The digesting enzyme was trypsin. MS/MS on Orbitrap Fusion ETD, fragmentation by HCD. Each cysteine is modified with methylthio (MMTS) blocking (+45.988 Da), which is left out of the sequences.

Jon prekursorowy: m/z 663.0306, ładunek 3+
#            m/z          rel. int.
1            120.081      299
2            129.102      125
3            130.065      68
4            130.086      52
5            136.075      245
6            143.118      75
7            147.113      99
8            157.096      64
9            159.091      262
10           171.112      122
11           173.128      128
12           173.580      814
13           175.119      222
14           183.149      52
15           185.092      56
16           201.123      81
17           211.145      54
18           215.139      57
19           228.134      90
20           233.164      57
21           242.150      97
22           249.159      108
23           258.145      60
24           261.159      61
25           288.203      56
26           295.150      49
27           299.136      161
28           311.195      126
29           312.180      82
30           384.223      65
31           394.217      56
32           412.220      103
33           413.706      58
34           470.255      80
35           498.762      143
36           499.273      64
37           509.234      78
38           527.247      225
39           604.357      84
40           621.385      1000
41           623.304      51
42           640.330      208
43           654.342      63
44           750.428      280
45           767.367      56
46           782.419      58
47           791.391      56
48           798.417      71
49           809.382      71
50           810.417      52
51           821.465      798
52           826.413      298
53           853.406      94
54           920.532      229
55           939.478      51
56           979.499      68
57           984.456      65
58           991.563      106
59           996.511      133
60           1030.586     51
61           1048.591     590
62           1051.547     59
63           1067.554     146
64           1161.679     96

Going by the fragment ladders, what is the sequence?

A precursor at m/z 663.0306 with charge 3+ means a neutral mass of 1986.070 Da.

Beginning at water plus a proton (19.018), read the y ions from the C-terminus:
y1 175.119: +156.101 = R
y2 312.180: +137.061 = H
y? 621.385: +309.205 = a gap of unknown composition
y? 750.428: +129.043 = E
y? 821.465: +71.037 = A
y? 920.532: +99.067 = V
y? 991.563: +71.031 = A
y? 1048.591: +57.028 = G
y? 1161.679: +113.088 = L/I
Step from the last y ion to MH+: 825.40 = a gap of unknown composition

b ions in order from the N-terminus, measured from a proton (1.007):
b2 185.092: +184.085 = a gap (could be P + S, in either order)
b3 299.136: +114.044 = N
b4 412.220: +113.084 = L/I
b5 527.247: +115.027 = D
b6 640.330: +113.083 = L/I
b7 826.413: +186.083 = W
b9 996.511: +170.098 = a gap (could be A + V, or G + L/I, in either order)
b10 1067.554: +71.043 = A

These singly charged ions give only part of the sequence: [gap 184.085]NLDLWLGAVAE[gap 309.205]HR. I and L are not distinguished.

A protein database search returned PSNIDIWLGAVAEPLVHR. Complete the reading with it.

184.085 = PS (calculated 184.085)
309.205 = PLV (calculated 309.205)
Calculated mass 1986.069 Da; observed 1986.070 Da.

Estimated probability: 99%
Fragment annotation:
143.12,internal-LG-CO
157.10,a2
159.09,imm(W)
171.11,internal-LG
175.12,y1
183.15,internal-PL-CO
185.09,b2
211.15,internal-PL
228.13,internal-NI
242.15,internal-LGA
295.15,y2-NH3
299.14,b3
311.20,y5++
312.18,y2
384.22,a4
394.22,y3-NH3
412.22,b4
509.23,b5-H2O
527.25,b5
604.36,y5-NH3
621.39,y5
623.30,b6-NH3
640.33,b6
750.43,y6
798.42,a7
809.38,b7-NH3
821.47,y7
826.41,b7
920.53,y8
979.50,b9-NH3
991.56,y9
996.51,b9
1030.59,y10-H2O
1048.59,y10
1067.55,b10
1161.68,y11